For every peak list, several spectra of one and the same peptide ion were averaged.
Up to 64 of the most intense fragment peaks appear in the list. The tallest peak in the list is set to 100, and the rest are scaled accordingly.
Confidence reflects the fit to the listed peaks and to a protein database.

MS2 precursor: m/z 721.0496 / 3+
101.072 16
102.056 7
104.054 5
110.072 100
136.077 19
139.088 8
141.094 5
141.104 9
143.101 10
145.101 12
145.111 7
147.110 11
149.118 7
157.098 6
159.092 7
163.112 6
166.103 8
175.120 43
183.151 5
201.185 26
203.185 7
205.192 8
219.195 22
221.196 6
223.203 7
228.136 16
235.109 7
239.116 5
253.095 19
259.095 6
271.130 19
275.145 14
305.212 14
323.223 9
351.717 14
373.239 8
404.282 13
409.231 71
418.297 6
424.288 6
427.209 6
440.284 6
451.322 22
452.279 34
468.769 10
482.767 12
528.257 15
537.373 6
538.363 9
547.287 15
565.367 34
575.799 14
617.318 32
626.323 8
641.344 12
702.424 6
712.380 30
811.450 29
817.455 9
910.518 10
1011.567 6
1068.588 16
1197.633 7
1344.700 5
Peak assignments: [(175.120, "y1"), (427.209, "y3"), (528.257, "y4"), (641.344, "y5"), (712.380, "y6"), (811.450, "y7"), (910.518, "y8"), (1011.567, "y9"), (1068.588, "y10"), (1197.633, "y11"), (1344.700, "y12"), (452.279, "b1"), (565.367, "b2"), (702.424, "b3"), (351.717, "b3^2+"), (817.455, "b4"), (409.231, "b4^2+"), (482.767, "b5^2+"), (547.287, "b6^2+"), (575.799, "b7^2+"), (626.323, "b8^2+"), (617.318, "b8-H2O^2+"), (424.288, "a1"), (537.373, "a2"), (239.116, "internal TH"), (253.095, "internal HD"), (102.056, "imm(E)"), (110.072, "imm(H)"), (305.212, "intact tag")]
Peptide candidates: {"(itraq8)-FLHDFEGTVVAITHDR": "very high"}
Matched intensity: 62%; From protein: Energy-dependent translational throttle protein EttA (ettA, P0A9W3); Stretches of unproven order: H14-D15

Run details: The sample comes from Escherichia coli. Ion dissociation was performed by HCD.